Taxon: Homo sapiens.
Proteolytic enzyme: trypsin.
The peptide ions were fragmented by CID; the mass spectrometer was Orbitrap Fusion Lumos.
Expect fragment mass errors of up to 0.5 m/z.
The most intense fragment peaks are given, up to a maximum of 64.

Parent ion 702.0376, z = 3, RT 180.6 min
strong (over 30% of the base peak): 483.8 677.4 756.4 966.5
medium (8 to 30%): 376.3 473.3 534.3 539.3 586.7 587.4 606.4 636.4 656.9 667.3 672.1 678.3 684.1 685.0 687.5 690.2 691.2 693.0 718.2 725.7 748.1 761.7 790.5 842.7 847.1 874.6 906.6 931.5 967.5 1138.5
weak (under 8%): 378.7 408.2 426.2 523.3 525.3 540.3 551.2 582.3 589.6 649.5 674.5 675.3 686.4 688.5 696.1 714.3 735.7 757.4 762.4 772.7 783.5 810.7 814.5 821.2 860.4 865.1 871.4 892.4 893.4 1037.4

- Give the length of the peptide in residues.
  Length: 17 residues.

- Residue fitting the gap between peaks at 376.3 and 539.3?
  Peak-to-peak difference 163.0; matches tyrosine (Y), residue mass 163.1.

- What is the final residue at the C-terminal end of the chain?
  Lysine (K).

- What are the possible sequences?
  YFTLGLPTGSTPLGC(cam)YK(tmt)
Probability: 0.99
Other contenders: none found

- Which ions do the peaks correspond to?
  y1	376.3
y4 2+	378.7
y6 2+	483.8
b4	525.3
y7 2+	534.3
y2	539.3
y2 iso1	540.3
b5	582.3
y9 2+	606.4
y10 2+	656.9
a6	667.3
b6-H2O	677.4
b6-H2O iso1	678.3
y4	756.4
y4 iso1	757.4
b15 2+	783.5
y13 2+	790.5
y14 2+	847.1
b16 2+	865.1
y6	966.5
y6 iso1	967.5
b10	1037.4
b11	1138.5

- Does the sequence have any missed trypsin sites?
  No missed cleavages.

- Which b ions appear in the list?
  b4, b5, b10, b11, b15 and b16.

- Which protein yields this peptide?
  Glucosamine-6-phosphate deaminase 1 (GNPDA1, P46926), residues 34 to 50 (not unique: other genes encoding it, 1).

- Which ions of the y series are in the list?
  y1, y2, y4, y6, y7, y9, y10, y13 and y14.